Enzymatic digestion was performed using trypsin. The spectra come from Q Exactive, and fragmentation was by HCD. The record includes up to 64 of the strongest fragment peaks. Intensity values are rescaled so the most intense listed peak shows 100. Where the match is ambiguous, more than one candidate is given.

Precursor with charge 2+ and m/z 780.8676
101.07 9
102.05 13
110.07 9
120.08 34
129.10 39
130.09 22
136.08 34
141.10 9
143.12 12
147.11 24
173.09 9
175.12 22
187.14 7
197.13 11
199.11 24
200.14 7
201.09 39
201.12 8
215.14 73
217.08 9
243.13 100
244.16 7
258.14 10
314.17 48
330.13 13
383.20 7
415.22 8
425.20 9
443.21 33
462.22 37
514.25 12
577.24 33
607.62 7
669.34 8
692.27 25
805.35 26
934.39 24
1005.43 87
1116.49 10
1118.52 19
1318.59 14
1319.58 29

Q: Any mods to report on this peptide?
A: No, nothing to report.

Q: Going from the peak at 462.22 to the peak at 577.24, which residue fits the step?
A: The match is aspartate (D): gap 115.02, residue mass 115.03.

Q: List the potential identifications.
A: IEAEIAELDDGEEK
Match confidence: 0.99

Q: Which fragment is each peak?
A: 147.11: y1; 462.22: y4; 577.24: y5; 692.27: y6; 805.35: y7; 934.39: y8; 1005.43: y9; 1118.52: y10; 1318.59: y12; 243.13: b2; 314.17: b3; 443.21: b4; 129.10: y1-H2O; 130.09: y1-NH3; 258.14: y2-H2O; 425.20: b4-H2O; 215.14: a2; 173.09: int(EA-CO); 201.09: int(EA); 330.13: int(EAE); 102.05: immonium E

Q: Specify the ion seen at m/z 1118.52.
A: At m/z 1118.52 the ion is y10, which denotes the last 10 residues (IAELDDGEEK), charge 1+.

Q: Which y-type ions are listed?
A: y1, y4, y5, y6, y7, y8, y9, y10 and y12.

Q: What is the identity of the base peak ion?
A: m/z 243.13 is due to b2, that is, the first 2 residues (IE), charge 1+.

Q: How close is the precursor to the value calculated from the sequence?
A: The calculated m/z is 780.8674, so the error is +0.2 ppm.